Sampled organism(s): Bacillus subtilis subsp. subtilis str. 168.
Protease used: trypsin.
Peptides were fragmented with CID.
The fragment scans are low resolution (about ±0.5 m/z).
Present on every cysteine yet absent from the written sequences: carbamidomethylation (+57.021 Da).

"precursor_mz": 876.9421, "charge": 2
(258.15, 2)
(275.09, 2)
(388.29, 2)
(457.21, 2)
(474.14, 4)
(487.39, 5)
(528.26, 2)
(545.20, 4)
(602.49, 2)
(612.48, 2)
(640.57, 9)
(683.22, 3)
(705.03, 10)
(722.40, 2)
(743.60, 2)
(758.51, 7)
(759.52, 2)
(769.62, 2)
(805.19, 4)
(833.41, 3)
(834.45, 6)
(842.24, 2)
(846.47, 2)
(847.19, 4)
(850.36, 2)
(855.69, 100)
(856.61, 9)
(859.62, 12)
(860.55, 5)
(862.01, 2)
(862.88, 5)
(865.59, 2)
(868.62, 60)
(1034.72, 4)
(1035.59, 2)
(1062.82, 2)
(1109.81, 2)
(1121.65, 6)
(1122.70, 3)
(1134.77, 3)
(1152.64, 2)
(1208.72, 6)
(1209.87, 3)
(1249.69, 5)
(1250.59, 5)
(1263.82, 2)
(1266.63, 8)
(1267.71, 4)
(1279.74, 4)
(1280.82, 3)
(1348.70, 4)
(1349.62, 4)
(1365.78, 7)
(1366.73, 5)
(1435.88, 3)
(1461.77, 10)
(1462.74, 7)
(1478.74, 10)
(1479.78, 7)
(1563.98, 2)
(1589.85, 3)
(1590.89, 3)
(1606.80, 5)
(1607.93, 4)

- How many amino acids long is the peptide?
  The peptide is 15 residues long.

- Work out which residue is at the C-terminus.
  K, lysine.

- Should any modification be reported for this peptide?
  Yes, this peptide carries carbamylation on the N-terminus.

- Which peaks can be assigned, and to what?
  [(388.29, "y3"), (487.39, "y4"), (602.49, "y5"), (758.51, "y6"), (1034.72, "y8"), (1121.65, "y9"), (1208.72, "y10"), (1279.74, "y11"), (640.57, "y11 2+"), (705.03, "y12 2+"), (805.19, "y14 2+"), (474.14, "b4"), (545.20, "b5"), (1266.63, "b11"), (1365.78, "b12"), (1478.74, "b13"), (1606.80, "b14"), (258.15, "y2-NH3"), (1590.89, "y14-H2O"), (1249.69, "b11-NH3"), (1348.70, "b12-NH3"), (1461.77, "b13-NH3"), (1589.85, "b14-NH3"), (759.52, "y6 isotope"), (1035.59, "y8 isotope"), (1122.70, "y9 isotope"), (1209.87, "y10 isotope"), (1267.71, "b11 isotope"), (1280.82, "y11 isotope"), (1349.62, "b12-NH3 isotope"), (1366.73, "b12 isotope"), (1462.74, "b13-NH3 isotope"), (1479.78, "b13 isotope"), (1607.93, "b14 isotope")]

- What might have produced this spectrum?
  (carb)-TAEEASSYIRDVIQK, probability 0.90

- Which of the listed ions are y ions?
  y3, y4, y5, y6, y8, y9, y10, y11, y12 and y14.

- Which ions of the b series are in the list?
  b4, b5, b11, b12, b13 and b14.

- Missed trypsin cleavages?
  Missed cleavages: 1; C-terminal to R10.

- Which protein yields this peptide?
  Lactate utilization protein B (lutB, O07021), residues 89 to 103.